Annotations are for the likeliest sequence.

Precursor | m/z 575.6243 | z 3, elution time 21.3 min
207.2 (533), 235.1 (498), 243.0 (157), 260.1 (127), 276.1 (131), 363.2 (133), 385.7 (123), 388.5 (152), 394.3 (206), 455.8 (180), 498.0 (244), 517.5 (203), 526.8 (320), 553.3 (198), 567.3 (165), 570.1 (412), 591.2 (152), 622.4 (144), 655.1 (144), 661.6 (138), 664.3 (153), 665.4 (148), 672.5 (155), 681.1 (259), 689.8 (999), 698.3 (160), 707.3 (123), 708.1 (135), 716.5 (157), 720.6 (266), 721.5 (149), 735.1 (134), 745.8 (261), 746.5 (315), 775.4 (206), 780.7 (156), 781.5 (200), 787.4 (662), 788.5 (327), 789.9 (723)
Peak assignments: 689.8 (y_11++), 787.4 (y_6), 207.2 (a_2), 235.1 (b_2), 788.5 (y_6 isotope), 526.8 (y_13+++), 745.8 (y_12++), 498.0 (y_12+++), 394.3 (y_6++), 775.4 (b_7), 553.3 (y_4), 716.5 (b_12++), 780.7 (b_13++ or y_13-H2O++), 388.5 (b_7++), 276.1 (y_2-H2O)
Shortlist: {"FSLGKNQYPHKMQF": "firm"}
Formula: C80H117N21O20S | Error: +0.4 ppm | Bonds covered: 7 of 13 | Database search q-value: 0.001 | Protein match: Large ribosomal subunit protein eL6 (rpl-6, P47991) | Location: 204-217 | Protein's organism: Caenorhabditis elegans | Observed mass: 1723.851 Da | Stretches of unproven order: G4-Q7, P9-H10, K11-M12, Q13-F14

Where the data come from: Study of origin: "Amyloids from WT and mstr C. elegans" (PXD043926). Origin (species): Caenorhabditis elegans. Proteins were cut into peptides with trypsin. The instrument in this experiment was Orbitrap Fusion Lumos; ions were fragmented by HCD. The fragment scans are low resolution (about ±0.5 m/z).